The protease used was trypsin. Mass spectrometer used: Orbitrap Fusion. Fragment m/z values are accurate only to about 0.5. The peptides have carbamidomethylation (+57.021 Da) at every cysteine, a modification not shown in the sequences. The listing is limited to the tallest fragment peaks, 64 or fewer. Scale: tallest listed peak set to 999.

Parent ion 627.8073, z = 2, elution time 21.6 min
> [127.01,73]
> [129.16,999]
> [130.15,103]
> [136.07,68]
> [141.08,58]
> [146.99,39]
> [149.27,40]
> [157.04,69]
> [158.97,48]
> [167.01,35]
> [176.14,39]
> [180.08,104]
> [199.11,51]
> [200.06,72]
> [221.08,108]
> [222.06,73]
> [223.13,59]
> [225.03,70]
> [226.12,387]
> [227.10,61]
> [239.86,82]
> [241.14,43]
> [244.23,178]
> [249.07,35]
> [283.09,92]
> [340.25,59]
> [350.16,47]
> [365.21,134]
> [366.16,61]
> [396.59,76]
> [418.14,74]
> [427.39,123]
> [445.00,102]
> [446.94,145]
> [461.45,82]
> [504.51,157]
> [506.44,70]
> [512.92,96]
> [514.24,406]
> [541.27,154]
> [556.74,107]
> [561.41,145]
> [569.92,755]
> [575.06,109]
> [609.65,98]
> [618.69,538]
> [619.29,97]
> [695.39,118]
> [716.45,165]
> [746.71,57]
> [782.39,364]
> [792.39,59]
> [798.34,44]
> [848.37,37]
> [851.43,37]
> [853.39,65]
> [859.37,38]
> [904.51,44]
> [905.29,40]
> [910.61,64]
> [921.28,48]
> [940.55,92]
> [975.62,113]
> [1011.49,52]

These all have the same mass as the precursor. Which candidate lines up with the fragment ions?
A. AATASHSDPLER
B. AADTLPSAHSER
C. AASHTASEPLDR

A, i.e. AATASHSDPLER. The b and y ion matches total 9 for A, 1 for B and 4 for C.

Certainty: secure
Fragment annotation:
514.24,y4
716.45,y6
853.39,y7
427.39,y7++
940.55,y8
1011.49,y9
506.44,y9++
556.74,y10++
244.23,b3
226.12,b3-H2O
618.69,prec-H2O++